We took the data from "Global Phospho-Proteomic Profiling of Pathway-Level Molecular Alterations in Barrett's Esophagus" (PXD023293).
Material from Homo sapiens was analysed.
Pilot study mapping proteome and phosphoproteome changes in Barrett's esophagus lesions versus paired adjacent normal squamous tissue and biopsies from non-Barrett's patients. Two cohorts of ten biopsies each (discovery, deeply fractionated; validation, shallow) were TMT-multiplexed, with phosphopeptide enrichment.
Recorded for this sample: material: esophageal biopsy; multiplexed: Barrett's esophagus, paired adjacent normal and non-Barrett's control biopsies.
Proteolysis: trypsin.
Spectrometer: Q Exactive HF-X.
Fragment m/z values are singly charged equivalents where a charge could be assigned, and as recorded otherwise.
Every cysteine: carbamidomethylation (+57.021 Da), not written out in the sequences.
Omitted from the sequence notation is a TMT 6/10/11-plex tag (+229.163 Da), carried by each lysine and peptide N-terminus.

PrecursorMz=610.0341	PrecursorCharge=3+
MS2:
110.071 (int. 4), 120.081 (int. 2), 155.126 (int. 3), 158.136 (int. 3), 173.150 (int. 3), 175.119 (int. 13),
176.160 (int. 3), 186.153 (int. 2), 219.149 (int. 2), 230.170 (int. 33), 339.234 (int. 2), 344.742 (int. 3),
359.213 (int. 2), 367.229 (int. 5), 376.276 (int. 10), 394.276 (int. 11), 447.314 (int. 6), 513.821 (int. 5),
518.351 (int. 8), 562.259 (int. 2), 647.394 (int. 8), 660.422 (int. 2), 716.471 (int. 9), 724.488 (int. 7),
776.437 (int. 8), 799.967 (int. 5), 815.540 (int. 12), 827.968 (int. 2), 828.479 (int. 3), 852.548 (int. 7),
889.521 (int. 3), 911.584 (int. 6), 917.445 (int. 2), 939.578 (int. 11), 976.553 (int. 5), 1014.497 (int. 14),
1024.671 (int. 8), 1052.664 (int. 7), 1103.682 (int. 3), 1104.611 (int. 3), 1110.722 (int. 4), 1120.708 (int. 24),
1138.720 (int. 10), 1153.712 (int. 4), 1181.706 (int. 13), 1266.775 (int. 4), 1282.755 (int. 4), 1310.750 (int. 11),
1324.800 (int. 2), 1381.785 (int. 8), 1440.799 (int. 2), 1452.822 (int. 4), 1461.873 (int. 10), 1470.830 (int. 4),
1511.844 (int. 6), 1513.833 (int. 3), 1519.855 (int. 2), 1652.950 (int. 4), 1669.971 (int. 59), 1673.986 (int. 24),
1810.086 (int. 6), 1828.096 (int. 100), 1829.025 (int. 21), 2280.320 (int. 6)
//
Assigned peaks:
110.071  immonium H
230.170  whole tag
339.234  a1
367.229  b1
376.276  y1
447.314  y2
518.351  y3
647.394  y4
724.488  b2
776.437  y5
852.548  b3
889.521  y6
911.584  a4
939.578  b4
976.553  y7
1024.671  a5
1052.664  b5
1104.611  y8
1153.712  a6
1181.706  b6
1282.755  a7
1310.750  b7
1381.785  b8
1452.822  b9
1461.873  y9
1828.096  prec
Potential peptides: {"HKQSLEEAAK": "99%"}
Mods: only the fixed ones
Formula: C72[13C]12H141N18[15N]3O23
Calculated mass: 1827.0823 Da
Precursor error: -1.0 ppm
Share of listed intensity explained: 50%
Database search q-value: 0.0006
Source protein: Desmoplakin (DSP, P15924)
Precursor neutral mass: 1827.080 Da
Order not fixed by the main ion series: none